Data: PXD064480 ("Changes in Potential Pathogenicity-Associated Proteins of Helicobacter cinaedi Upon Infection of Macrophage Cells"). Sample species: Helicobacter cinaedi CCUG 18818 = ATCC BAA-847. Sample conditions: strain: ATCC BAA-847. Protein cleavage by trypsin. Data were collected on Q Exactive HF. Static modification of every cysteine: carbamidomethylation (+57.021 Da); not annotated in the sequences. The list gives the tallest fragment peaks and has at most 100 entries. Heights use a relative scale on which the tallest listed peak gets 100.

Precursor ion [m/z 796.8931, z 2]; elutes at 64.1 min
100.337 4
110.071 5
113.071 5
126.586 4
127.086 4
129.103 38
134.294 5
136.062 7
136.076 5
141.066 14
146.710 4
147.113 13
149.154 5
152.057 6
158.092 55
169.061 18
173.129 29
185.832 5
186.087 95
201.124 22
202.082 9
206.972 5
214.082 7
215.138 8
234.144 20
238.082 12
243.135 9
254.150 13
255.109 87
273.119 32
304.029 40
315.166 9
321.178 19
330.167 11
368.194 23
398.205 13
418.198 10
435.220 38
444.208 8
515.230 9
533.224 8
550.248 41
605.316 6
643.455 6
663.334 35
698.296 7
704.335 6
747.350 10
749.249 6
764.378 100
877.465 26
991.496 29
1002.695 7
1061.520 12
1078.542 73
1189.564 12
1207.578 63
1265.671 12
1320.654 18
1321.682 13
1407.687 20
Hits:
1. NASLESNITLDNSSK | very high
PTMs: none
Calculated mass: 1591.7689 Da
Precursor error: +1.7 ppm
Intensity explained: 81%
Protein match: Outer membrane autotransporter barrel domain protein (HCBAA847_2101, A0AAI8MPF4)
Species: Helicobacter cinaedi
Neutral mass: 1591.772 Da
Order not shown by the fragments: N1-A2
Peak labels:
- y1-H2O, 129.10
- y1, 147.11
- a2, 158.09
- b2-NH3, 169.06
- internal SL-CO, 173.13
- b2, 186.09
- internal SL, 201.12
- internal SN, 202.08
- internal IT, 215.14
- y2, 234.14
- internal LE, 243.14
- b3-H2O, 255.11
- b3, 273.12
- internal SNI, 315.17
- y3, 321.18
- internal SLE, 330.17
- b4-H2O, 368.19
- y4-NH3, 418.20
- y4, 435.22
- internal LESN, 444.21
- y5-NH3, 533.22
- y5, 550.25
- y6, 663.33
- y7-NH3, 747.35
- y7, 764.38
- y8, 877.47
- y9, 991.50
- y10-NH3, 1061.52
- y10, 1078.54
- y11-H2O, 1189.56
- y11, 1207.58
- y12, 1320.65
- y13, 1407.69